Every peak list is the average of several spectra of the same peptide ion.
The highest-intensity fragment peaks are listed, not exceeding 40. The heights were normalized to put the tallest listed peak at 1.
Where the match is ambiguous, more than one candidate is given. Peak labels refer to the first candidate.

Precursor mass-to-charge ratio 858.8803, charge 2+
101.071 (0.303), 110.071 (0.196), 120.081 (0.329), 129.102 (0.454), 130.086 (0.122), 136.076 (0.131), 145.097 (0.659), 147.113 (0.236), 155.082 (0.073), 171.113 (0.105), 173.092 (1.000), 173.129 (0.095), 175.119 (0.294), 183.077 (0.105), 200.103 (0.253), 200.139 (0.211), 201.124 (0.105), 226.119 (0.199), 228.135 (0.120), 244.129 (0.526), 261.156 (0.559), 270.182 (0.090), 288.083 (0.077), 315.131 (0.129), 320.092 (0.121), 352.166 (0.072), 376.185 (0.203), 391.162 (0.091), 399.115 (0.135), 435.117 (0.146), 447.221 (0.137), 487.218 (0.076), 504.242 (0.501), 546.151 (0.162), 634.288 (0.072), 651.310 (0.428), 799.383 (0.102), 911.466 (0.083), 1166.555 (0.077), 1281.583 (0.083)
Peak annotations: y1 +K (147.11); y2 +N (261.16); y3 +D (376.19); y4 +A (447.22); y5 +G (504.24); y6 +F (651.31); y8 +IF (911.47); b2 +TA (173.09); b3 +A (244.13); b5 +QD (487.22); y1-H2O (129.10); y1-NH3 (130.09); y6-NH3 (634.29); y11-CH4SO (1166.56); y12-CH4SO (1281.58); b2-H2O (155.08); b3-H2O (226.12); a2 (145.10); int(AQ) (200.10); int(DGD) (288.08); int(AQD) (315.13); int(GDM(ox)) (320.09); int(FFG) (352.17); int(FGAD) (391.16); int(DGDM(ox)) (435.12); imm. Q (101.07); imm. F (120.08)
Top hit: TAAQDGDM(ox)IFFGADNK [99%]
Mods: oxidation on M8 | Monoisotopic mass: 1715.7461 Da | Share of listed intensity explained: 79% | Backbone bonds with an ion: 10 of 15 | Protein match: Aspartate--tRNA ligase (aspS, P21889) | Residues the ladder does not order: T1-A2, Q4-D5, G6-M8, I9-F10

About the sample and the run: Sample source (organism): Escherichia coli. Fragmentation technique: HCD.